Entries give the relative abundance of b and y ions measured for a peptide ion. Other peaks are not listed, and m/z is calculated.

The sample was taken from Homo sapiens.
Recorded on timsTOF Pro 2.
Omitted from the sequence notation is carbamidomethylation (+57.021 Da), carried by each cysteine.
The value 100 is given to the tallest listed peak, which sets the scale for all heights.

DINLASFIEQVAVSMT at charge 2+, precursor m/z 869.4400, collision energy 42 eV
<peaks>
343.1612 → 48.5 = b3
437.2065 → 100.0 = y4
456.2453 → 60.5 = b4
527.2824 → 26.3 = b5
607.3120 → 54.5 = y6
614.3144 → 52.7 = b6
735.3705 → 31.7 = y7
761.3828 → 34.7 = b7
874.4669 → 44.3 = b8
1131.5681 → 50.3 = b10
1301.6736 → 49.7 = b12
</peaks>

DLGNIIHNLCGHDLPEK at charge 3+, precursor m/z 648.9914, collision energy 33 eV
<peaks>
229.1183 → 56.1 = b2
286.1397 → 40.8 = b3
369.6927 → 48.6 = y6^2
373.2082 → 100.0 = y3
400.1827 → 83.2 = b4
486.2922 → 22.7 = y4
534.7607 → 64.3 = y9^2
591.7822 → 55.3 = y10^2
601.3192 → 30.6 = y5
604.2980 → 35.3 = b11^2
660.3117 → 43.5 = y11^2
672.8275 → 47.1 = b12^2
716.8537 → 31.0 = y12^2
730.3410 → 54.1 = b13^2
738.3781 → 31.4 = y6
763.4097 → 19.6 = b7
773.3958 → 31.8 = y13^2
786.8830 → 47.9 = b14^2
795.3995 → 36.5 = y7
830.4172 → 43.9 = y14^2
835.4094 → 21.2 = b15^2
858.9279 → 87.5 = y15^2
899.9307 → 47.5 = b16^2
915.4700 → 33.7 = y16^2
955.4302 → 7.1 = y8
1068.5143 → 27.4 = y9
1150.5674 → 20.0 = b10
1182.5571 → 57.7 = y10
1319.6161 → 23.1 = y11
1432.7002 → 26.3 = y12
</peaks>

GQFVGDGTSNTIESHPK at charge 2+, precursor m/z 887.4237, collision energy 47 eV
<peaks>
333.1557 → 89.0 = b3
381.2245 → 77.9 = y3
432.2242 → 64.4 = b4
468.2565 → 33.1 = y4
597.2991 → 35.0 = y5
661.2940 → 5.5 = b7
710.3832 → 68.7 = y6
762.3417 → 40.5 = b8
811.4308 → 100.0 = y7
849.3737 → 14.7 = b9
925.4738 → 49.7 = y8
1012.5058 → 33.7 = y9
1064.4644 → 32.5 = b11
1170.5750 → 61.3 = y11
1285.6019 → 5.5 = y12
1342.6233 → 30.7 = y13
1441.6918 → 30.1 = y14
</peaks>

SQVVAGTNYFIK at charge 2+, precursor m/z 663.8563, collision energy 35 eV
<peaks>
216.0979 → 23.5 = b2
315.1663 → 79.1 = b3
414.2347 → 49.0 = b4
485.2718 → 51.6 = b5
542.2933 → 57.5 = b6
570.3286 → 47.7 = y4
684.3715 → 47.1 = y5
757.3839 → 49.7 = b8
785.4192 → 43.8 = y6
842.4407 → 41.8 = y7
913.4778 → 88.2 = y8
1012.5462 → 100.0 = y9
1111.6146 → 43.1 = y10
</peaks>

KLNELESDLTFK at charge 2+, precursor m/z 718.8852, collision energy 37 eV
<peaks>
242.1863 → 70.7 = b2
294.1812 → 82.9 = y2
508.3130 → 95.0 = y4
598.3559 → 37.1 = b5
710.3719 → 100.0 = y6
727.3985 → 52.9 = b6
839.4146 → 45.0 = y7
929.4575 → 51.4 = b8
952.4986 → 60.0 = y8
1042.5415 → 37.9 = b9
1081.5411 → 35.0 = y9
1143.5892 → 7.1 = b10
1195.5841 → 37.1 = y10
1290.6576 → 73.6 = b11
1308.6682 → 7.1 = y11
</peaks>

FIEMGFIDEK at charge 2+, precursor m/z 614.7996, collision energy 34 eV
<peaks>
261.1598 → 100.0 = b2
391.1823 → 30.2 = y3
504.2664 → 38.3 = y4
578.2643 → 53.7 = b5
651.3348 → 65.8 = y5
708.3563 → 27.5 = y6
725.3327 → 57.7 = b6
839.3968 → 57.7 = y7
953.4437 → 39.6 = b8
968.4393 → 56.4 = y8
1082.4863 → 56.4 = b9
</peaks>

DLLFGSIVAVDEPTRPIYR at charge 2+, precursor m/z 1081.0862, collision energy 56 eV
<peaks>
342.2024 → 89.4 = b3
546.2922 → 74.3 = b5
548.3191 → 41.6 = y4
633.3243 → 76.1 = b6
845.4767 → 56.6 = b8
902.5207 → 47.8 = y7
916.5139 → 78.8 = b9
1015.5823 → 83.2 = b10
1031.5632 → 100.0 = y8
1245.6586 → 43.4 = y10
1613.8534 → 52.2 = b15
</peaks>